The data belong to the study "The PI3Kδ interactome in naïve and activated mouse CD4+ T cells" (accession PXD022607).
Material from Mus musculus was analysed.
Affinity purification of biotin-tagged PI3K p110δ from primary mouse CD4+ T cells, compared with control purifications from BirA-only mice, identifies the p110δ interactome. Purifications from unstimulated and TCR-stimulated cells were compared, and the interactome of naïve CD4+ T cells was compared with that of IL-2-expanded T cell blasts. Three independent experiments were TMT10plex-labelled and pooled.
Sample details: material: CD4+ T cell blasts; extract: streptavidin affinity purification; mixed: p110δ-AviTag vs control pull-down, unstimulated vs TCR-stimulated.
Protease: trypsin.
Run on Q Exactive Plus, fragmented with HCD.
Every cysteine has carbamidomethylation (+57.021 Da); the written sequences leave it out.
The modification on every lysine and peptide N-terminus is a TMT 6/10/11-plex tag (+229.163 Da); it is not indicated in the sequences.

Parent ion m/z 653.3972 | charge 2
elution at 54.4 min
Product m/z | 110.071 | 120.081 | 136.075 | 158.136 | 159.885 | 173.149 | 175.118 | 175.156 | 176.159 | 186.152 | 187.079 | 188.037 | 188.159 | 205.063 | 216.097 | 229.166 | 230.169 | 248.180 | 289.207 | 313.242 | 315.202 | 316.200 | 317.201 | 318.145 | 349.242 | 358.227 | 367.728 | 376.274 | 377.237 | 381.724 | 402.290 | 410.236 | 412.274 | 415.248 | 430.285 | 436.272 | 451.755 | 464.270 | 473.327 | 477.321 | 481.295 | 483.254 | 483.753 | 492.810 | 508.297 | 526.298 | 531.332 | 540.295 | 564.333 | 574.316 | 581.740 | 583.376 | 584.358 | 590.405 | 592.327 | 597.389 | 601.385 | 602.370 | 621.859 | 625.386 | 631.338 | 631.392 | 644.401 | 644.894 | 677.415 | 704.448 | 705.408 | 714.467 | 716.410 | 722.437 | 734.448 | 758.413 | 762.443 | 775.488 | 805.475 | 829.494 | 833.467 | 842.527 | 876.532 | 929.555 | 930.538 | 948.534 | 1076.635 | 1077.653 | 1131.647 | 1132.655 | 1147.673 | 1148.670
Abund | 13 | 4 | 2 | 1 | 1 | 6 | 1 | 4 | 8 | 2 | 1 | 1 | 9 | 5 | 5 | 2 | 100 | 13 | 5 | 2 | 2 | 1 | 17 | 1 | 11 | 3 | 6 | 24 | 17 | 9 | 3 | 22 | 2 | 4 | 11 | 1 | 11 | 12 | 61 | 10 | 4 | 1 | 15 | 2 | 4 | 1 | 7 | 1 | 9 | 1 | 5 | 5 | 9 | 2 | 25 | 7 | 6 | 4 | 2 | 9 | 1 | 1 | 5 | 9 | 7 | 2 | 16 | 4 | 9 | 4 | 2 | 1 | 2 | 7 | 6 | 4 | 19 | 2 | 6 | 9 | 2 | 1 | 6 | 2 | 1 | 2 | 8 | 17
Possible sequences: {"FSQIQPK": "firm, 99%"}
Modifications: only the fixed ones
Calculated mass: 1304.7858 Da
Matched intensity: 50%
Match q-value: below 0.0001
Source protein: Acetoacetyl-CoA synthetase (Aacs, Q9D2R0)
Residues: 196-202
Organism: Mus musculus
Measured neutral mass: 1304.780 Da
Stretches of unproven order: none
Peak assignments: 376.27 (y1), 473.33 (y2), 601.39 (y3), 714.47 (y4), 842.53 (y5), 929.56 (y6), 377.24 (b1), 464.27 (b2), 592.33 (b3), 705.41 (b4), 833.47 (b5), 583.38 (y3-H2O), 584.36 (y3-NH3), 574.32 (b3-H2O), 349.24 (a1), 436.27 (a2), 564.33 (a3), 677.42 (a4), 805.48 (a5), 120.08 (imm F), 230.17 (tag ion)